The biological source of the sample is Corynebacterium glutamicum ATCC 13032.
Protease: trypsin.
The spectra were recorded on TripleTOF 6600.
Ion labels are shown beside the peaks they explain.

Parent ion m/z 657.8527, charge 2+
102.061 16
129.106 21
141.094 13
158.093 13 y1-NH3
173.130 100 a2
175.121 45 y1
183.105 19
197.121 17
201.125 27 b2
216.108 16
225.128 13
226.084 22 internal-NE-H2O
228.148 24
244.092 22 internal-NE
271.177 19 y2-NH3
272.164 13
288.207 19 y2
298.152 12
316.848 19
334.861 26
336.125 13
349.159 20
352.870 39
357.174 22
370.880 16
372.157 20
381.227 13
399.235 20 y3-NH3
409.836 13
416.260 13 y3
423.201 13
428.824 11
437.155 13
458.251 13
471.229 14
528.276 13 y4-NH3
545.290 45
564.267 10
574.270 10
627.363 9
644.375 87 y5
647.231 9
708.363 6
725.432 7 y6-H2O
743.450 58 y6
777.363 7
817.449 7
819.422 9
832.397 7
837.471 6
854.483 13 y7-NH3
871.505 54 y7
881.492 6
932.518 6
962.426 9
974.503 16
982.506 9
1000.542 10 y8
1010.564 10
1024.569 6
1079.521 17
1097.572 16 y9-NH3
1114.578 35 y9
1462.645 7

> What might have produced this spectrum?
SLNEQVVEQLR - 0.99

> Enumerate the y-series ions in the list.
y1, y2, y3, y5, y6, y7, y8 and y9.

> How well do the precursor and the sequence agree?
The mass error is -2.3 ppm, as the calculated m/z is 657.8542.

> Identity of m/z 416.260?
You are looking at y3 at m/z 416.260, which corresponds to the last 3 residues (QLR), charge 1+.